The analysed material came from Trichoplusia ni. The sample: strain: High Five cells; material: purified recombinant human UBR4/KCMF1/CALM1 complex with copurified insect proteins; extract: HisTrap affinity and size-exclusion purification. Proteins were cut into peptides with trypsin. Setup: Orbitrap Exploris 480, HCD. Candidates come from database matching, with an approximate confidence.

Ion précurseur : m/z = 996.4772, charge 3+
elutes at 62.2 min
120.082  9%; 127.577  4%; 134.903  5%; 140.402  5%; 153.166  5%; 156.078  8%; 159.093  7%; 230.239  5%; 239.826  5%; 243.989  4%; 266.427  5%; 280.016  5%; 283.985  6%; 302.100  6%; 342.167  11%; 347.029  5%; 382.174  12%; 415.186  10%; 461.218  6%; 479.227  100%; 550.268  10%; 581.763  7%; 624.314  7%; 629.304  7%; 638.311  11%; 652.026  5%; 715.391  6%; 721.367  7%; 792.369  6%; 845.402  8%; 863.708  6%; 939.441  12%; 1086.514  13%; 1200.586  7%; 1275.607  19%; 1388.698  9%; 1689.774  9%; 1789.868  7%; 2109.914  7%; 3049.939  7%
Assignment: MDDGQVRTASTIIADDVIFFQNAPPEH (90%)
Calculated mass: 2986.4131 Da
Precursor mass error: -1.1 ppm
Matched intensity: 68%
Cleavages seen: 11 of 26
Protein match: Single-stranded DNA-binding protein, mitochondrial (LOC113508427, A0A7E5X262)
Precursor neutral mass: 2986.410 Da
Interpreted peaks:
m/z 156.078: y1
m/z 382.174: y3
m/z 479.227: y4
m/z 550.268: y5
m/z 792.369: y7
m/z 939.441: y8
m/z 1086.514: y9
m/z 581.763: b11^2
m/z 1275.607: b12
m/z 638.311: b12^2
m/z 1388.698: b13
m/z 1689.774: b16
m/z 845.402: b16^2
m/z 461.218: y4-H2O
m/z 629.304: b12-H2O^2
m/z 721.367: b14-H2O^2
m/z 302.100: ADD internal
m/z 415.186: IADD internal
m/z 120.082: Imm-F